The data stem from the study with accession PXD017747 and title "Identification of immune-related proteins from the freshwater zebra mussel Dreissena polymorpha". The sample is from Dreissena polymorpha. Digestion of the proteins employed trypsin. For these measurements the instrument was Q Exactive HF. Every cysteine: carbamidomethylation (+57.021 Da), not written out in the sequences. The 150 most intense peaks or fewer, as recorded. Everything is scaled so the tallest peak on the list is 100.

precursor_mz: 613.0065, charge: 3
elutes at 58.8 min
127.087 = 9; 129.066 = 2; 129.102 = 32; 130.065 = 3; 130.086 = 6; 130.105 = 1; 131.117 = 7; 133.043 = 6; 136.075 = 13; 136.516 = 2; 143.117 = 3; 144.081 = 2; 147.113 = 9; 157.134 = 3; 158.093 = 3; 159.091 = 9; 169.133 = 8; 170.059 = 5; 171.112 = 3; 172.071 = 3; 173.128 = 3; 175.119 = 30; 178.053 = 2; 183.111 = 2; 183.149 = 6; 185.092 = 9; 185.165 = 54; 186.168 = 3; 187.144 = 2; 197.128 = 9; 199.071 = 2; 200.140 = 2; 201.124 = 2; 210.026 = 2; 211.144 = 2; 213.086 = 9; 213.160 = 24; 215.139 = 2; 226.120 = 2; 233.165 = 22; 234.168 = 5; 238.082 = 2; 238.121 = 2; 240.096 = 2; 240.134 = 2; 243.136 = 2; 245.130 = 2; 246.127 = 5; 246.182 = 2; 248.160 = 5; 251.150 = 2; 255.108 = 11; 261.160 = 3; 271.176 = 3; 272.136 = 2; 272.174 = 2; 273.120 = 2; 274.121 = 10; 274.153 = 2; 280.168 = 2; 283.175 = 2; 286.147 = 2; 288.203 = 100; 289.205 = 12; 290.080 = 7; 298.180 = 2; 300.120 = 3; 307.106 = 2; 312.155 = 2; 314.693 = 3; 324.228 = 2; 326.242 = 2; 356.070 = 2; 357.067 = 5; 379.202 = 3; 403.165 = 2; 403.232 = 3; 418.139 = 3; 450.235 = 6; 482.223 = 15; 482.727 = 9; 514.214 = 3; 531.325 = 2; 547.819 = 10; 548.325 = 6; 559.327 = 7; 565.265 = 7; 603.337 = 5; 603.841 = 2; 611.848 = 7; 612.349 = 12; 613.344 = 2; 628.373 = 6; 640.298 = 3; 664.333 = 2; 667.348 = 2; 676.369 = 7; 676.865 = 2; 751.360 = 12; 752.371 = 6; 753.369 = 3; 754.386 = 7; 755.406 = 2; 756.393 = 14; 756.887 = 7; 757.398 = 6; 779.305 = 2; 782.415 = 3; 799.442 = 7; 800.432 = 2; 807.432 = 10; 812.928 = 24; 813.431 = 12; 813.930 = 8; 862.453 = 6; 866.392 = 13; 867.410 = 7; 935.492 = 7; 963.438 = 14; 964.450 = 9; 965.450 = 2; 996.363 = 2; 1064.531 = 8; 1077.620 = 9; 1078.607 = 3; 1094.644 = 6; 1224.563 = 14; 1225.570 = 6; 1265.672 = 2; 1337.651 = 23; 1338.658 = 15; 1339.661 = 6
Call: IVLCEQPILPDRDIR (0.99)
Mass error: +2.7 ppm
Share of listed intensity explained: 47%
Order taken from the database: E5-Q6, P7-D11
Assignments: [(175.119, "y1"), (288.203, "y2"), (403.232, "y3"), (559.327, "y4"), (280.168, "y4++"), (1094.644, "y9"), (547.819, "y9++"), (676.369, "y11++"), (756.393, "y12++"), (812.928, "y13++"), (862.453, "y14++"), (213.160, "b2"), (326.242, "b3"), (158.093, "y1-NH3"), (271.176, "y2-NH3"), (754.386, "y6-NH3"), (1077.620, "y9-NH3"), (603.337, "y10-NH3++"), (935.492, "b8-H2O"), (185.165, "a2"), (183.149, "internal-PI-CO"), (185.092, "internal-PD-CO"), (211.144, "internal-PI"), (213.086, "internal-PD"), (226.120, "internal-QP"), (246.127, "internal-LC-CO"), (272.136, "internal-DR"), (274.121, "internal-LC"), (290.080, "internal-CE"), (324.228, "internal-PIL"), (403.165, "internal-LCE"), (418.139, "internal-CEQ"), (133.043, "immonium C(cam)"), (186.168, "a2 isotope"), (289.205, "y2 isotope"), (548.325, "y9++ isotope"), (603.841, "y10-NH3++ isotope"), (676.865, "y11++ isotope"), (756.887, "y12++ isotope"), (813.431, "y13++ isotope"), (813.930, "y13++ 2nd isotope")]